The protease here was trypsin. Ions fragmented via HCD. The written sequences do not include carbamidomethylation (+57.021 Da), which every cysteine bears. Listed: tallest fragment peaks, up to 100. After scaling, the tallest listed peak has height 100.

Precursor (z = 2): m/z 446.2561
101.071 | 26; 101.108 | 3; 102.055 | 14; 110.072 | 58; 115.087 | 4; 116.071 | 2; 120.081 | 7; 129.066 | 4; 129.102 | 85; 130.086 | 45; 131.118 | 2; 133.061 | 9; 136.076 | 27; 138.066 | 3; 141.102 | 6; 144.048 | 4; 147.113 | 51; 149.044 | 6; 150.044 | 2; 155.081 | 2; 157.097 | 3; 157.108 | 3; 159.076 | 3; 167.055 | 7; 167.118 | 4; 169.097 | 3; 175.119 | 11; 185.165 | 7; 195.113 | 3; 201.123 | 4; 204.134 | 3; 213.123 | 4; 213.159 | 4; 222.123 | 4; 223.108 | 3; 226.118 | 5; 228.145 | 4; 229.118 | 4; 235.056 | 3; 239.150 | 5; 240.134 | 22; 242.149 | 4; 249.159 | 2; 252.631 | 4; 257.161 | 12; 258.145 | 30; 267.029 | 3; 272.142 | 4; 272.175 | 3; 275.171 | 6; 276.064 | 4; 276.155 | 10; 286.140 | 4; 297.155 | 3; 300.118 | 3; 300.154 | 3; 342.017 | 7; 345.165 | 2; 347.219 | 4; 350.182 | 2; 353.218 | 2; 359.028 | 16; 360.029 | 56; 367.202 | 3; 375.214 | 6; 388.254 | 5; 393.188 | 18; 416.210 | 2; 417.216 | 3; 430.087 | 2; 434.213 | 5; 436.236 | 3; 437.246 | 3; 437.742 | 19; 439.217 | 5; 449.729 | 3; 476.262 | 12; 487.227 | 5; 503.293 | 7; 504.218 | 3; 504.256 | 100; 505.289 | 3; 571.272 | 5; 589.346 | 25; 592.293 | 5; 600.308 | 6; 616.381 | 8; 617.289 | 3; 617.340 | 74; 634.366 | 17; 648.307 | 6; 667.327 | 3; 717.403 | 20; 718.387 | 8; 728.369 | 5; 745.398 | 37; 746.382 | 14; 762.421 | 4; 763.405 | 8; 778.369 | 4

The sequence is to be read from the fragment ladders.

Precursor: m/z 446.2561; charge: 2+; neutral mass: 890.498 Da.

y fragments, read from the C-terminus, starting with one water and one proton (19.018):
y1 147.113: +128.095 = K
y2 275.171: +128.058 = Q
y3 388.254: +113.083 = L/I
Gap between the last y ion and the whole peptide (MH+): 503.25 = a gap of unknown composition

b series read N-terminus first; origin at a proton (1.007):
b2 228.145: +227.138 = a gap (could be A + R, or L/I + N, or Q + V, in either order)
b3 375.214: +147.069 = F
b4 504.256: +129.042 = E
b5 617.340: +113.084 = L/I
b6 745.398: +128.058 = Q
From the last b ion to the whole peptide (MH+ - H2O): 128.10 = K

So far the sequence reads [gap 227.138]FELQK, with masses in place of the unread parts. Leu and Ile weigh the same, so both are written L.

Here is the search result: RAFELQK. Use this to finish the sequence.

- RA: calculated 227.138, observed 227.138
The peptide's calculated mass is 890.497 Da.

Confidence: high
What each peak is: imm Q (101.071); imm K (101.108); imm E (102.055); imm F (120.081); y1-H2O (129.102); y1-NH3 (130.086); y1 (147.113); b2 (228.145); b4(2+) (252.631); y2-H2O (257.161); y2-NH3 (258.145); y2 (275.171); a3 (347.219); b3 (375.214); y3 (388.254); parent-H2O(2+) (437.246); parent-NH3(2+) (437.742); a4 (476.262); b4-NH3 (487.227); b4 (504.256); a5 (589.346); b5-NH3 (600.308); b5 (617.340); a6 (717.403); b6-NH3 (728.369); b6 (745.398)